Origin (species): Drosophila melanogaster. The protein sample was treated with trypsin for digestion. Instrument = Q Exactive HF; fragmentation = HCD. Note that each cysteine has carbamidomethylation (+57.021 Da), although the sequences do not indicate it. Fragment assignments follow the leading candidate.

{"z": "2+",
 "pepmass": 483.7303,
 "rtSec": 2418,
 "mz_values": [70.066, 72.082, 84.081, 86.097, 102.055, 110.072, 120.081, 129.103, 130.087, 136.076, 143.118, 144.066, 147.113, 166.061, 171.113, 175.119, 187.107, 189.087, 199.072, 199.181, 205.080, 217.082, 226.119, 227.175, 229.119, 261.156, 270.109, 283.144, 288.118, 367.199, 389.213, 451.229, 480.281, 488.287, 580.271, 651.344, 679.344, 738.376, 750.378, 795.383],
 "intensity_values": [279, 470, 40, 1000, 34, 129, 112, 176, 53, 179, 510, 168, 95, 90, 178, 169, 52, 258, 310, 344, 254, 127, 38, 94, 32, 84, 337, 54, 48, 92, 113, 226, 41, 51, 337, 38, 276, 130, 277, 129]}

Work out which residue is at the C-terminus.
Arginine, symbol R.

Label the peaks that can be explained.
y1 +R at 175.119; y3 +FE at 451.229; y4 +E at 580.271; y5 +V at 679.344; y6 +A at 750.378; b2 +DT at 217.082; b3 +A at 288.118; b2-H2O at 199.072; b3-H2O at 270.109; a2 at 189.087; V immonium at 72.082; E immonium at 102.055; F immonium at 120.081

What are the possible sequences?
DTAVEFER (confident)

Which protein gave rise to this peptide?
Spectrin beta chain (beta-Spec, M9PF16), residues 2142 to 2149.

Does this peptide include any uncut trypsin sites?
None were missed.